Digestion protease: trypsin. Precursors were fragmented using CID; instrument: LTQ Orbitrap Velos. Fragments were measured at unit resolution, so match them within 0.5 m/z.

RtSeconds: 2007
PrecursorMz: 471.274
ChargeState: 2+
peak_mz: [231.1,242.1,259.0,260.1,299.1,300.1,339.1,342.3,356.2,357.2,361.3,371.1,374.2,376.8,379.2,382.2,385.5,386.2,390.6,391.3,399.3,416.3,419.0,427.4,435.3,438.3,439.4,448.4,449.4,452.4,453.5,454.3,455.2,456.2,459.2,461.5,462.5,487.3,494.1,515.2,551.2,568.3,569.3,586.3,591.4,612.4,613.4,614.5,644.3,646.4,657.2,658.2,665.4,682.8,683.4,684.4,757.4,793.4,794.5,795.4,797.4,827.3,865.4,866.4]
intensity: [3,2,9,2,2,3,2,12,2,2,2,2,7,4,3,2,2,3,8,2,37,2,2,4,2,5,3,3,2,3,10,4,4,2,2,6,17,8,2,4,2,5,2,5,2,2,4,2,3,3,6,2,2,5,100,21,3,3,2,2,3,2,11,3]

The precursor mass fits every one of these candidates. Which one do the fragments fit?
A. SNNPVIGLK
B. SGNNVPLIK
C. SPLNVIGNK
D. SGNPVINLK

D
Matched fragment ions of the b and y series: 5 for A, 10 for B, 5 for C and 15 for D.

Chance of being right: 99%
Assigned peaks: a3 (231.1); b3 (259.0); y2 (260.1); y6++ (342.3); y3-NH3 (357.2); y3 (374.2); y7++ (399.3); b5-NH3 (438.3); b5 (455.2); prec-H2O++ (462.5); y4 (487.3); b6-NH3 (551.2); b6 (568.3); y5 (586.3); y6 (683.4); y6 iso1 (684.4); y7 (797.4)